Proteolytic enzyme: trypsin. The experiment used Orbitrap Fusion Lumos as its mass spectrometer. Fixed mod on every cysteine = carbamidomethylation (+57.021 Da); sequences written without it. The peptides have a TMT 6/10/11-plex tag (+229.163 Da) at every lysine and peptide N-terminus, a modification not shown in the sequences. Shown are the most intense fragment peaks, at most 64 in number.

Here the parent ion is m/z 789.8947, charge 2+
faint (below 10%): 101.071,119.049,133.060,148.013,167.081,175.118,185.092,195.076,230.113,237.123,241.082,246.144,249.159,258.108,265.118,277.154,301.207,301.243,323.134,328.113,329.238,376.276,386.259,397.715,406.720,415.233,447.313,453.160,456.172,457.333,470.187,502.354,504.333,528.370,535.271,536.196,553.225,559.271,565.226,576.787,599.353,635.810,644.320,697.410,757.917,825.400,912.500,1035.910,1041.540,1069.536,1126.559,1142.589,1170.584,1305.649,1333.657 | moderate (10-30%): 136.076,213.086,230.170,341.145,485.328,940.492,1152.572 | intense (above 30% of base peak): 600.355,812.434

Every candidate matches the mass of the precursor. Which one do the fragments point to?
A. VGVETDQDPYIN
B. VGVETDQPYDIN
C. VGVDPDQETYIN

VGVDPDQETYIN, choice C.

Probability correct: 99%
Marked peaks: {"imm. Q": 101.071, "y1": 133.060, "imm. Y": 136.076, "internal DP-CO": 185.092, "internal DP": 213.086, "internal QE-CO": 230.113, "whole tag": 230.170, "internal TY-CO": 237.123, "y2": 246.144, "internal YI-CO": 249.159, "internal QE": 258.108, "internal TY": 265.118, "internal YI": 277.154, "a1": 301.243, "internal DPD": 328.113, "b1": 329.238, "internal PDQ": 341.145, "b2": 386.259, "internal DPDQ": 456.172, "a3": 457.333, "internal PDQE": 470.187, "b3": 485.328, "b4": 600.355, "b5": 697.410, "b6": 812.434, "a7": 912.500, "b7": 940.492, "a8": 1041.540, "b8": 1069.536, "a9": 1142.589, "b9-H2O": 1152.572, "b9": 1170.584, "a10": 1305.649, "b10": 1333.657}